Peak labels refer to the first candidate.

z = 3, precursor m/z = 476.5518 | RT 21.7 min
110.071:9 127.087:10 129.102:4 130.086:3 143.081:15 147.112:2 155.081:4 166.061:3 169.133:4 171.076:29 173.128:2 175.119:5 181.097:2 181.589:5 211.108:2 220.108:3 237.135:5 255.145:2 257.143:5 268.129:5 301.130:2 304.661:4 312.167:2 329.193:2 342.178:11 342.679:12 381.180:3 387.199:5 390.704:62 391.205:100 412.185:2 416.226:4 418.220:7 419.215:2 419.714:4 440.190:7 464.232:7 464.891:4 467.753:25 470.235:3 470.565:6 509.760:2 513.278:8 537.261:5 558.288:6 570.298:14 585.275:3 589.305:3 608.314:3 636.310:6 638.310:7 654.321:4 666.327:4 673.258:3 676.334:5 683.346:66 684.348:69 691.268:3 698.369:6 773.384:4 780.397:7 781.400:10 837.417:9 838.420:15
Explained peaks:
y1 +R	175.119
y5	537.261
y6 +T	638.310
y8 +TV	838.420
y8++	419.714
b2 +HY	301.130
b6	691.268
b6-H2O	673.258
Imm-H	110.071
Interpretation: HYSDSTVTSTSSR
Chance of being right: 0.60
Could also be: none of these (0.40)

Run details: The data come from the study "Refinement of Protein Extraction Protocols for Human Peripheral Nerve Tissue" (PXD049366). Taxonomy: Homo sapiens. Sample conditions: material: sural nerve tissue, fresh frozen; extract: RIPA buffer then 8 M urea, Bullet Blender; dose: 10000 µg tissue. For digestion, trypsin was used. Peptides were fragmented with HCD and the spectra were recorded on Orbitrap Eclipse.